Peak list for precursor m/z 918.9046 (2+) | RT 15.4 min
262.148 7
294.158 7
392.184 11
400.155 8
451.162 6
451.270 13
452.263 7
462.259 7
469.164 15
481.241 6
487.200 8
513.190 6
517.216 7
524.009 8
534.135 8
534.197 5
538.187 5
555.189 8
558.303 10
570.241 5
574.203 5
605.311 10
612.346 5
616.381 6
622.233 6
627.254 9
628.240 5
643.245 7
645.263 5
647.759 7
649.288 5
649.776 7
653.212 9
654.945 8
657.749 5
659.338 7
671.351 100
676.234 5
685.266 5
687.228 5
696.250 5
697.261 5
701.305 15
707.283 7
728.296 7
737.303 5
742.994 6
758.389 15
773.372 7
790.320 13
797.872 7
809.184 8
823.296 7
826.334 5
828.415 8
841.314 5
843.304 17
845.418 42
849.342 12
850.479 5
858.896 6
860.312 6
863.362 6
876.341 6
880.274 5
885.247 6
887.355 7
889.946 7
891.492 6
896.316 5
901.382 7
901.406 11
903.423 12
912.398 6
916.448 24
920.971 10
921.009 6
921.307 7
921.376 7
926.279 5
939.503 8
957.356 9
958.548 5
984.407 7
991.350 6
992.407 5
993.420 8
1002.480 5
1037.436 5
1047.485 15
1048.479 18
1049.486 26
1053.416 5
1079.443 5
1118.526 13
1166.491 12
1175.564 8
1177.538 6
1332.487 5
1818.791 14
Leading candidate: ANGSSSSAGAMASSP[+15.9949]PAQSR
Confidence in the match: fairly high
Competing matches: ANGSSSSAGAMASSPP[+15.9949]AQSR, very low
The fragments leave the site open.
Modifications: oxidation on P15; Formula: C70H117N25O31S; Calculated mass: 1835.8068 Da; Precursor mass error: -6.6 ppm; Protein: ABC transporter ATP-binding protein (CCNA_01985, A0A0H3CAU5); Protein positions: 254-273; Measured neutral mass: 1835.795 Da; Residues whose order the peaks leave open: A1-G3, S4-A8, P16-Q18, S19-R20
Fragment matches for the leading candidate: 262.148 y2 | 558.303 y5 | 671.351 y6 | 758.389 y7 | 845.418 y8 | 916.448 y9 | 1047.485 y10 | 1118.526 y11 | 1175.564 y12 | 797.872 y17²⁺ | 790.320 b10 | 921.376 b11 | 992.407 b12 | 1079.443 b13 | 1166.491 b14 | 574.203 b7-NH3 | 1048.479 y10 isotope

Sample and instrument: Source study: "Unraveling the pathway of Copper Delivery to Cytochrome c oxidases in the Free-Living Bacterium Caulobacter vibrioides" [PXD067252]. This one is from Caulobacter vibrioides NA1000. Sample details: strain: NA1000; material: whole cells. Protein digestion was performed with trypsin. The mass spectrometer used for acquisition was timsTOF Pro.